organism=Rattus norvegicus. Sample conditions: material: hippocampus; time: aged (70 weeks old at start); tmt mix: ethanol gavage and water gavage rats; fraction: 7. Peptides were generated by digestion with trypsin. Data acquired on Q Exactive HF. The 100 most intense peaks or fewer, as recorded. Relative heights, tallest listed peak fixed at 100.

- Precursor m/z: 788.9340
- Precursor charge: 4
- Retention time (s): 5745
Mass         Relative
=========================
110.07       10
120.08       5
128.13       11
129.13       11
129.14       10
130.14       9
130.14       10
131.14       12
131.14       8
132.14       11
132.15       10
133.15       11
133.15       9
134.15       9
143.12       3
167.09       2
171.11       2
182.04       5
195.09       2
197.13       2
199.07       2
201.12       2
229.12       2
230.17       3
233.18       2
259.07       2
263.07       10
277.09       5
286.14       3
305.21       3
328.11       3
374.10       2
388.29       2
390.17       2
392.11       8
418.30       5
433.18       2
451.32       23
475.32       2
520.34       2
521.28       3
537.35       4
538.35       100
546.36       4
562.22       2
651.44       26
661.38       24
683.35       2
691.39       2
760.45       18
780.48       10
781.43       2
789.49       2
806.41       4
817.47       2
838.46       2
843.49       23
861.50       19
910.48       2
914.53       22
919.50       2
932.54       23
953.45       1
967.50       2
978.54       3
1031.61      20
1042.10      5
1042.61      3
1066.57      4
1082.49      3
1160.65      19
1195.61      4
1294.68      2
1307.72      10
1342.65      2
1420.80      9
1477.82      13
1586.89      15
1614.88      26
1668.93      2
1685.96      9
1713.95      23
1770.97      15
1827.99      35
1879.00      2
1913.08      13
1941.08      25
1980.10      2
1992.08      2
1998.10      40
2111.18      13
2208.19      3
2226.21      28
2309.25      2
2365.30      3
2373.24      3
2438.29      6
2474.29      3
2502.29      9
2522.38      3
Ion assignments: 538.35 = y2, 1998.10 = b18, 1827.99 = b16, 2226.21 = b20, 1614.88 = b13, 651.44 = y3, 1941.08 = b17, 661.38 = b4, 451.32 = y1, 1713.95 = b14, 843.49 = b6-H2O, 932.54 = b7, 914.53 = b7-H2O, 1031.61 = b8, 861.50 = b6, 1160.65 = b9, 760.45 = b5, 1586.89 = a13, 1770.97 = b15, 1913.08 = a17, 1477.82 = b12, 2111.18 = b19, 131.14 = tag reporter, 128.13 = tag reporter, 129.13 = tag reporter, 133.15 = tag reporter, 132.14 = tag reporter, 129.14 = tag reporter, 110.07 = H immonium, 132.15 = tag reporter, 263.07 = int(DM[+15.9949]), 780.48 = y4, 1307.72 = b10, 130.14 = tag reporter, 134.15 = tag reporter, 130.14 = tag reporter, 1685.96 = a14, 133.15 = tag reporter, 1420.80 = b11, 2502.29 = b22, 131.14 = tag reporter, 392.11 = int(DM[+15.9949]E), 2438.29 = b22-CH4SO, 418.30 = b1, 277.09 = int(M[+15.9949]E), 120.08 = F immonium, 546.36 = b3, 2373.24 = b21, 286.14 = int(ADV), 143.12 = int(AV-CO), 2208.19 = b20-H2O, 305.21 = whole tag, 2474.29 = a22, 978.54 = y6-CH4SO, 2309.25 = b21-CH4SO, 229.12 = int(VE), 171.11 = int(AV), 167.09 = int(GH-CO), 433.18 = int(GIDM[+15.9949]), 259.07 = int(M[+15.9949]E-H2O), 838.46 = y13^2, 390.17 = int(M[+15.9949]EI), 520.34 = y2-H2O, 1668.93 = y14-CH4SO, 475.32 = b2, 374.10 = int(DM[+15.9949]E-H2O), 1980.10 = b18-H2O, 195.09 = int(GH), 201.12 = int(VT)
Possible identities:
1. [+304.2071]-LGADVTAVEFLGHVGGIGIDM[+15.9949]EISK[+304.2071]: 0.99
Theoretical neutral mass: 3151.7084 Da; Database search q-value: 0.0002; Source protein: Dihydrolipoyl dehydrogenase, mitochondrial (Dld, Q6P6R2); Location: 235-259; Organism: Rattus norvegicus; Neutral mass: 3151.707 Da; Order taken from the database: none